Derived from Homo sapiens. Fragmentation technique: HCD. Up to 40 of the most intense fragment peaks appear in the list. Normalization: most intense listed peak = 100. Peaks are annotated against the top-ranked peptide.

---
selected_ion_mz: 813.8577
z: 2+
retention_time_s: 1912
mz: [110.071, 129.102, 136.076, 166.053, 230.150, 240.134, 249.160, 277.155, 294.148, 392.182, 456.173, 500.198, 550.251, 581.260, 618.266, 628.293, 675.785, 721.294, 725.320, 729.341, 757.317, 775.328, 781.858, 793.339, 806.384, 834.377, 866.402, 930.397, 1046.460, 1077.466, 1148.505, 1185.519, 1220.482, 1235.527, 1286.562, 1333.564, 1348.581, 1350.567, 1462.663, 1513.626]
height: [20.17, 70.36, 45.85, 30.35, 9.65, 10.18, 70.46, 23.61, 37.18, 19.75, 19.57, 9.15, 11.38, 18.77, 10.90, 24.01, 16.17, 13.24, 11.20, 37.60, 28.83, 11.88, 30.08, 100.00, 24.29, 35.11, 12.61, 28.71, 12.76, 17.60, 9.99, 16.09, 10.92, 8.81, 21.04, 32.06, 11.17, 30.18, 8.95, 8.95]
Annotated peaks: 166.053 is y1, 294.148 is y2, 581.260 is y5, 793.339 is y7, 930.397 is y8, 1077.466 is y9, 1148.505 is y10, 1235.527 is y11, 618.266 is y11(2+), 1350.567 is y12, 675.785 is y12(2+), 1513.626 is y13, 757.317 is y13(2+), 277.155 is b2, 392.182 is b3, 550.251 is b5, 834.377 is b7, 1046.460 is b9, 1333.564 is b12, 230.150 is y2-CH4SO, 729.341 is y7-CH4SO, 775.328 is y7-H2O, 866.402 is y8-CH4SO, 1286.562 is y12-CH4SO, 725.320 is y13-CH4SO(2+), 249.160 is a2, 806.384 is a7, 781.858 is prec-CH4SO(2+), 500.198 is int. PDTGE, 628.293 is int. PDTGEK, 110.071 is H immonium, 136.076 is Y immonium
ID: IYDSAFHPDTGEKM[Oxidation]
Match confidence: 80%
Other contenders: LYDSAFHPDTGEKM[Oxidation] - 20%
Neutral mass: 1625.701 Da